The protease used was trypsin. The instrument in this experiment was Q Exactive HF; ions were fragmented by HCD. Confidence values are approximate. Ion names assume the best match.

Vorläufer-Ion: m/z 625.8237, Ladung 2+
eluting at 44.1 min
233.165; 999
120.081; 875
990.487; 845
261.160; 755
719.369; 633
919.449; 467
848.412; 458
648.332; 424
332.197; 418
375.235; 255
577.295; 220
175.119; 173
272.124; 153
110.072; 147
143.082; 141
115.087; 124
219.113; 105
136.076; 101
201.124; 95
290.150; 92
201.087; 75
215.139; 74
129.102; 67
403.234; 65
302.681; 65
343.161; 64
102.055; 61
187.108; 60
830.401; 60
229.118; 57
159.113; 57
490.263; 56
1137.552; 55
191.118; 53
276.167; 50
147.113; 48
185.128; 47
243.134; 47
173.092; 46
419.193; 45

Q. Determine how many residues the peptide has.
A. 12 amino acid residues.

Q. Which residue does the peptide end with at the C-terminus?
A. R, arginine.

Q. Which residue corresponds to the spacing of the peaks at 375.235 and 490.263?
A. The residue matching the gap of 115.028 is aspartate (D), residue mass 115.027.

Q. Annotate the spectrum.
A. 102.06 E immonium, 115.09 internal AA-CO, 120.08 F immonium, 143.08 internal AA, 173.09 internal AE-CO, 175.12 y1, 191.12 internal FA-CO, 201.09 internal AE, 201.12 internal VT, 219.11 internal FA, 233.17 a2, 261.16 b2, 272.12 internal AAE, 276.17 y2, 290.15 internal FAA, 332.20 b3, 343.16 internal AAEA, 375.24 y3, 403.23 b4, 419.19 internal FAAE, 490.26 y4, 577.30 y5, 648.33 y6, 719.37 y7, 830.40 y8-H2O, 848.41 y8, 919.45 y9, 990.49 y10, 1137.55 y11

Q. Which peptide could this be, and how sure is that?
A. LFAAEAASDVTR
Confidence: 0.99

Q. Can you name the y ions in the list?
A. y1, y2, y3, y4, y5, y6, y7, y8, y9, y10 and y11.

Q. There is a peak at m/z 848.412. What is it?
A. The annotation at m/z 848.412 is y8, which stands for the last 8 residues (EAASDVTR), charge 1+.

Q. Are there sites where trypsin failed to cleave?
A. No missed cleavages.